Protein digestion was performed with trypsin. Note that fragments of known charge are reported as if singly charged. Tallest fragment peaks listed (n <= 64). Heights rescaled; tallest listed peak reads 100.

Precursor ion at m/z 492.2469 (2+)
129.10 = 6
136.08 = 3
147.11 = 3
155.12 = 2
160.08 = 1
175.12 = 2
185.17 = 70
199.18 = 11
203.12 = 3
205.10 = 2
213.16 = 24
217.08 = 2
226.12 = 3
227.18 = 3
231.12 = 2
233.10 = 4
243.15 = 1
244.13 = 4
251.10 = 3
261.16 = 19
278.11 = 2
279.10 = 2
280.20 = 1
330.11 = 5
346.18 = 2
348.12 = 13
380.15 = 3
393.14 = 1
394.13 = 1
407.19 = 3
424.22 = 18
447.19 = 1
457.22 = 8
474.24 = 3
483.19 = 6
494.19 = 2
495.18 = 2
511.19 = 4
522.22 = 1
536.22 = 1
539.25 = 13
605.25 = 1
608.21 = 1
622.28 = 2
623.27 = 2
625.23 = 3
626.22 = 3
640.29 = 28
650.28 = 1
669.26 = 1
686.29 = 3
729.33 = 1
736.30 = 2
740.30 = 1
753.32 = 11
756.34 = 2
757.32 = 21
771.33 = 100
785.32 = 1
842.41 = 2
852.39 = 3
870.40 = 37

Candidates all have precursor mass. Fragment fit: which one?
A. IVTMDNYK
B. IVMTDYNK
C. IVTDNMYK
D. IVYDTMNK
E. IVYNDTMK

Best fit: B

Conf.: near certain
Interpreted peaks: y1-18 = 129.10, immonium Y = 136.08, y1 = 147.11, a2 = 185.17, VM-28 internal = 203.12, MT-28 internal = 205.10, b2 = 213.16, TD internal = 217.08, VM internal = 231.12, MT internal = 233.10, y2-18 = 243.15, y2-17 = 244.13, DY-28 internal = 251.10, y2 = 261.16, YN internal = 278.11, DY internal = 279.10, MTD-18 internal = 330.11, MTD internal = 348.12, TDY internal = 380.15, DYN internal = 393.14, y3-17 = 407.19, y3 = 424.22, VMTD internal = 447.19, TDYN internal = 494.19, MTDY internal = 511.19, y4-17 = 522.22, y4 = 539.25, y5-18 = 622.28, y5-17 = 623.27, y5 = 640.29, y6-18 = 753.32, y6 = 771.33, y7-18 = 852.39, y7 = 870.40